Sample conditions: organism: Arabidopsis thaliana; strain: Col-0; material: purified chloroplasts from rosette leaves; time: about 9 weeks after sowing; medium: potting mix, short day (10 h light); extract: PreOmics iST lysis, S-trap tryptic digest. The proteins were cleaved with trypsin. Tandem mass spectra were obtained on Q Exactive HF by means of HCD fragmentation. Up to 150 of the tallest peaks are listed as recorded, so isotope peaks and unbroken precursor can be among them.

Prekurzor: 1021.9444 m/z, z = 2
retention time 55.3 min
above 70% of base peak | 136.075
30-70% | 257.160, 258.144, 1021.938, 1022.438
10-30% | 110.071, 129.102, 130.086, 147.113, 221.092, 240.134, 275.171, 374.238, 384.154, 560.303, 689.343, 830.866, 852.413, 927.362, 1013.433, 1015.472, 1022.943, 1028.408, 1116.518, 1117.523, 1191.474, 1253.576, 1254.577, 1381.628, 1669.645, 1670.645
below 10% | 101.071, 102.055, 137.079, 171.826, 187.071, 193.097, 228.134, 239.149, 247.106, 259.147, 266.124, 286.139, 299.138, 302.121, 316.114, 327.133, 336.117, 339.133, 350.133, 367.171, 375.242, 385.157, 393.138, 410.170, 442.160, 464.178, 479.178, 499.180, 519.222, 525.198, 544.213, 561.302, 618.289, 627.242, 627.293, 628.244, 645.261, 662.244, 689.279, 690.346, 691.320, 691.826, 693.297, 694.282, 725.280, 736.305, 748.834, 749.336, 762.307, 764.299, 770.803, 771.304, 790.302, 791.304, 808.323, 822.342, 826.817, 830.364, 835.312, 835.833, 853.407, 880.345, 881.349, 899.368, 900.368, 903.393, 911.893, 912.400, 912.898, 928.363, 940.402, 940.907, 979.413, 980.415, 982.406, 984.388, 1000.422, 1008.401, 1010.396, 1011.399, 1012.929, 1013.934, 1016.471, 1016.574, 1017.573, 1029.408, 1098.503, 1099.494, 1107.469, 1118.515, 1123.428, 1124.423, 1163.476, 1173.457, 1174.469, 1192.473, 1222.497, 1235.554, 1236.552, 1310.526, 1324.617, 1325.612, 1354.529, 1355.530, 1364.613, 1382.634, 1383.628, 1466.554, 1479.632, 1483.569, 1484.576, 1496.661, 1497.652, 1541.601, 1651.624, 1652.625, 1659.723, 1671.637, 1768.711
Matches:
#1 YGYYDGAHTYYEGEVQK 99%
PTMs: none; Chemical formula: C94H123N21O31; Theoretical neutral mass: 2041.8694 Da; Mass error: +2.4 ppm; Share of listed intensity explained: 85%; Backbone bonds with an ion: 16 of 16; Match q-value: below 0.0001; Neutral mass: 2041.874 Da
Identified fragments:
136.075  imm(Y)
258.144  y2-NH3
1022.438  precursor^2+ isotope
257.160  y2-H2O
1021.938  precursor^2+
1116.518  y9
384.154  b3
275.171  y2
129.102  y1-H2O
1022.943  precursor^2+ 2nd isotope
560.303  y5
374.238  y3
1253.576  y10
147.113  y1
852.413  y7
927.362  b8
130.086  y1-NH3
1028.408  b9
1254.577  y10 isotope
1117.523  y9 isotope
830.866  y14^2+ isotope
1013.433  precursor-NH3^2+
1015.472  y8
1191.474  b10
1381.628  y12
689.343  y6
1669.645  b14
1670.645  b14 isotope
221.092  b2
110.071  imm(H)
193.097  a2
940.907  y16^2+ isotope
899.368  a8
1496.661  y13
1354.529  b11
1016.471  y8 isotope
1013.934  precursor-NH3^2+ isotope
1173.457  b10-H2O
1382.634  y12 isotope
928.363  b8 isotope
228.134  internal VQ
830.364  y14^2+
748.834  y13^2+
1010.396  b9-H2O
1483.569  b12
1497.652  y13 isotope
101.071  imm(Q)
1012.929  precursor-H2O^2+
1235.554  y10-H2O
299.138  internal YY-CO
1192.473  b10 isotope
1029.408  b9 isotope
911.893  y15^2+
662.244  b5
1355.530  b11 isotope
912.400  y15^2+ isotope
790.302  b7
627.293  y10^2+
187.071  internal EG
137.079  imm(Y) isotope
1236.552  y10-H2O isotope
102.055  imm(E)
1383.628  y12 2nd isotope
385.157  b3 isotope
618.289  y10-H2O^2+
749.336  y13^2+ isotope
691.320  y12^2+
1671.637  b14 2nd isotope
900.368  a8 isotope
1099.494  y9-NH3
1484.576  b12 isotope
940.402  y16^2+
1768.711  b15
286.139  internal GEV
327.133  internal YY
1174.469  b10-H2O isotope
762.307  a7
479.178  internal YEGE
499.180  internal GYYD
442.160  internal YYD
690.346  y6 isotope
912.898  y15^2+ 2nd isotope
336.117  internal YDG
561.302  y5 isotope
771.304  b13^2+ isotope
316.114  internal EGE
1011.399  b9-H2O isotope
259.147  y2-NH3 isotope
770.803  b13^2+
1659.723  y14
1324.617  y11
1364.613  y12-NH3
1651.624  b14-H2O
1325.612  y11 isotope
350.133  internal YEG
903.393  y15-NH3^2+
691.826  y12^2+ isotope
1098.503  y9-H2O
1163.476  a10
375.242  y3 isotope
1479.632  y13-NH3
791.304  b7 isotope
367.171  internal GAHT
1652.625  b14-H2O isotope
266.124  internal GAH